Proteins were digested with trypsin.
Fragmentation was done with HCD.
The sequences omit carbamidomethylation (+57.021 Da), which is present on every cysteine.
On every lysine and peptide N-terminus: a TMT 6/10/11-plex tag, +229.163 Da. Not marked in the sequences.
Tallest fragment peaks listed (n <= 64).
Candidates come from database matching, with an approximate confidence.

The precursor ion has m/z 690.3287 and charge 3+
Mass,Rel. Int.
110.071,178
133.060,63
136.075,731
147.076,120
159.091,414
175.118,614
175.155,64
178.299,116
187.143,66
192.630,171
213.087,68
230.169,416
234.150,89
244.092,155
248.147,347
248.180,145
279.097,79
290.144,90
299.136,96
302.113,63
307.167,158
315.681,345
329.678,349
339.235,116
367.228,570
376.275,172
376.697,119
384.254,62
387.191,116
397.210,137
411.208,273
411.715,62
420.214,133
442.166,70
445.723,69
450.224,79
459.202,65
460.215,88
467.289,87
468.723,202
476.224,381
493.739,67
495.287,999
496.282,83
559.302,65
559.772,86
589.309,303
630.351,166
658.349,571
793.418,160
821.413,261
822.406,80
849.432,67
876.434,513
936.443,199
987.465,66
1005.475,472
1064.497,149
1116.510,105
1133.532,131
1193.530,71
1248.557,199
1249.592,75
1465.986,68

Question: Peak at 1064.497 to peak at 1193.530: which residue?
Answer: Spacing 129.033 -> glutamate (E), residue mass 129.043.

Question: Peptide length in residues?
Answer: 13 amino acid residues.

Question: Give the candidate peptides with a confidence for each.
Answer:
1) HQYYN[Deamidated]QEWTLWDR 0.99

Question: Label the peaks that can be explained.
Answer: 495.287 is b2; 136.075 is imm Y; 175.118 is y1; 658.349 is b3; 367.228 is b1; 876.434 is y6; 1005.475 is y7; 230.169 is cleaved tag; 159.091 is imm W; 476.224 is y3; 329.678 is b3++; 248.147 is b2++; 589.309 is y4; 411.208 is b4++; 821.413 is b4; 468.723 is b5++; 936.443 is b5; 1248.557 is y9; 110.071 is imm H; 630.351 is a3; 793.418 is a4; 244.092 is int(N[Deamidated]Q); 1064.497 is b6; 1133.532 is y8; 339.235 is a1; 1116.510 is y8-NH3; 290.144 is y2; 467.289 is a2; 279.097 is int(YN[Deamidated]); 1193.530 is b7; 987.465 is y7-H2O; 459.202 is y3-NH3; 302.113 is int(WD)

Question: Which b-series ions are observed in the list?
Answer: b1, b2, b3, b4, b5, b6 and b7.

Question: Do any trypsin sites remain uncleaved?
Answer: Zero.